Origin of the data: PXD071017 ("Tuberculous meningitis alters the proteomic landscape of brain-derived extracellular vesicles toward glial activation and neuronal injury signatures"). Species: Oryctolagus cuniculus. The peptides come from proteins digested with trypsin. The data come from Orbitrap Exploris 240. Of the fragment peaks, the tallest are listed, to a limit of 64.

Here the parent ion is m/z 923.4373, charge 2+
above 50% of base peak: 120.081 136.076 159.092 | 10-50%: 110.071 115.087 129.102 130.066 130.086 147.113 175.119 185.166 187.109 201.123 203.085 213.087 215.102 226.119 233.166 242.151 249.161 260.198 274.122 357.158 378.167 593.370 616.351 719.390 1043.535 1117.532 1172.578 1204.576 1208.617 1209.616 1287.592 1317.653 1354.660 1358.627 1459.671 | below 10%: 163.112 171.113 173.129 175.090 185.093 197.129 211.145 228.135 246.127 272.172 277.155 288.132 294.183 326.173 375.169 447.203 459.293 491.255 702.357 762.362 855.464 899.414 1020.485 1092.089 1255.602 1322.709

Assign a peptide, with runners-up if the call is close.
LSWTADEGMFDSFVLK
Reliability: very high, 99%
Close rivals: nothing close

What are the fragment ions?
mz,ion
159.092,imm(W)
120.081,imm(F)
147.113,y1
129.102,y1-H2O
1043.535,y9
201.123,b2
1358.627,y12
130.086,y1-NH3
593.370,y5
357.158,SWT-H2O internal
1287.592,y11
1459.671,y13
1172.578,y10
260.198,y2
855.464,y7
375.169,SWT internal
173.129,a2